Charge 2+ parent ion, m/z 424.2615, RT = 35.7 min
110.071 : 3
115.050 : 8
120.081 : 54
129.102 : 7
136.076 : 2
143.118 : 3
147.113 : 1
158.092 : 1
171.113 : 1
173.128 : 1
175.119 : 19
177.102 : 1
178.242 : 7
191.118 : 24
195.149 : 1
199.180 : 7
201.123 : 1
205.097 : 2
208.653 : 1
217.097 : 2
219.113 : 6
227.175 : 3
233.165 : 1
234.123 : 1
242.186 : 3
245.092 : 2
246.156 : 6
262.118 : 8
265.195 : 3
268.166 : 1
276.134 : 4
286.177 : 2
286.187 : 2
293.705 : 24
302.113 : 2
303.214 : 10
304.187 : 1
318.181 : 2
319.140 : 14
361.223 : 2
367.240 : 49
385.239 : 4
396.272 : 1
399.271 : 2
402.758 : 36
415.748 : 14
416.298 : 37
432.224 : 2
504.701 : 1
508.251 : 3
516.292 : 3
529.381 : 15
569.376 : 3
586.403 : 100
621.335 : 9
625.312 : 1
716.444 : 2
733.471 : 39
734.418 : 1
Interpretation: NFGLKLR
Assignment confidence: 0.75
Fragment matches:
586.403: y5
120.081: immonium F
367.240: y6 2+
733.471: y6
416.298: y3
293.705: y5 2+
175.119: y1
529.381: y4
319.140: b3
415.748: parent-NH3 2+
262.118: b2
265.195: y4 2+
569.376: y5-NH3
143.118: GL-CO internal
242.186: LK internal
399.271: y3-NH3
205.097: FG internal
318.181: FGL internal
716.444: y6-NH3
245.092: b2-NH3
432.224: b4
302.113: b3-NH3
158.092: y1-NH3
177.102: FG-CO internal
234.123: a2
171.113: GL internal

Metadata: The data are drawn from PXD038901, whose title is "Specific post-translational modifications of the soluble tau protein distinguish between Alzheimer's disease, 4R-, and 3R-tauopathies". The sample material stems from Homo sapiens. Recorded for this sample: material: post mortem brain cortex. The peptides come from proteins digested with trypsin. Note that the data were acquired on Orbitrap Fusion Lumos with HCD fragmentation.